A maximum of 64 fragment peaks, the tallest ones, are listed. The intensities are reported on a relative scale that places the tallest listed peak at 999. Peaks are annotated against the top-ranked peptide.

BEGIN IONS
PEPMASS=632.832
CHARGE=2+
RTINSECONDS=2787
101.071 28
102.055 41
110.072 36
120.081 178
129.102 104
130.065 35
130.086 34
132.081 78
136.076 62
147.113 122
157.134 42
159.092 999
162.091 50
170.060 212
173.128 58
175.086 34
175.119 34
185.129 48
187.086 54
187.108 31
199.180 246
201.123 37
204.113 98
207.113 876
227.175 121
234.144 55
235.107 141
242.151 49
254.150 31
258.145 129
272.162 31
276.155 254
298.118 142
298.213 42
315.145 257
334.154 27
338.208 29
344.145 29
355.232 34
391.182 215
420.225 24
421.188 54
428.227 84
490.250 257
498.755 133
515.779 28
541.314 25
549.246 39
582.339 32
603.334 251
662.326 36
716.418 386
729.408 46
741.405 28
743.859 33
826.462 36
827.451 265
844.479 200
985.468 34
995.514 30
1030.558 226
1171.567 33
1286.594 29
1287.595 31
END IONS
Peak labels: 101.071 imm(Q) | 102.055 imm(E) | 120.081 imm(F) | 129.102 y1-H2O | 130.086 y1-NH3 | 147.113 y1 | 159.092 imm(W) | 199.180 int(LI-CO) | 207.113 a2 | 227.175 int(LI) | 235.107 b2 | 242.151 int(QL) | 258.145 y2-H2O | 276.155 y2 | 315.145 int(WQ) | 334.154 int(FW) | 344.145 int(VDE) | 355.232 int(QLI) | 391.182 y3 | 421.188 b3 | 428.227 int(WQL) | 490.250 y4 | 515.779 y8 2+ | 541.314 int(WQLI) | 549.246 b4 | 603.334 y5 | 662.326 b5 | 716.418 y6 | 826.462 y7-H2O | 827.451 y7-NH3 | 844.479 y7 | 1030.558 y8
Sequence: SFWQLIVDEK
Confidence: 99%
Elemental formula: C60H89N13O17
Intensity explained: 77%
Backbone bonds with an ion: 8 of 9
Protein's organism: Homo sapiens

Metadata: Sample source (organism): Homo sapiens. Sample conditions: run type: fraction series; strain: Hep3B; material: cells; health: hepatocellular carcinoma; method: Q Exactive, data-dependent LC-MS/MS; fraction: fraction 13. Fragmentation technique: HCD.